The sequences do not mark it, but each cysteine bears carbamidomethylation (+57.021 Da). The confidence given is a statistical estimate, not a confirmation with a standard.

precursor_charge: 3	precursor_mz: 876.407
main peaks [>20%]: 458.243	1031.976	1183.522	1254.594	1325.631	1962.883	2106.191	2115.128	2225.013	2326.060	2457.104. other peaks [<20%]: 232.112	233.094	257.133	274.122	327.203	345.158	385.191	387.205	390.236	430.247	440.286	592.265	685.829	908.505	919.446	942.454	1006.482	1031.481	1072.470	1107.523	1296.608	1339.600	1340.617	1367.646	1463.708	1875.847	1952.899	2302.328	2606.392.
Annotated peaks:
1962.883,y(18)
2326.060,y(21)
2225.013,y(20)
2457.104,y(22)
1031.976,y(19) 2+ 13C
1254.594,y(12)
1325.631,y(13)
1107.523,y(11)
1031.481,y(19) 2+
390.236,y(4)
1875.847,y(17)
1006.482,y(10)
385.191,b(4)-H2O
233.094,int MT
919.446,y(9)
Hits:
- AVMTYVSSYYHAFTSSQQADTAAK (99%)
Mods: none
Calculated mass: 2626.2010 Da
Cleavages seen: 12 of 23
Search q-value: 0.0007
Neutral mass: 2626.199 Da

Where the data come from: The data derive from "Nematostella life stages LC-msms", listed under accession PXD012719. Organism(s): Nematostella vectensis. Digestion of the proteins employed trypsin. The mass spectrometer used for acquisition was Q Exactive. Note that fragments of known charge are reported as if singly charged.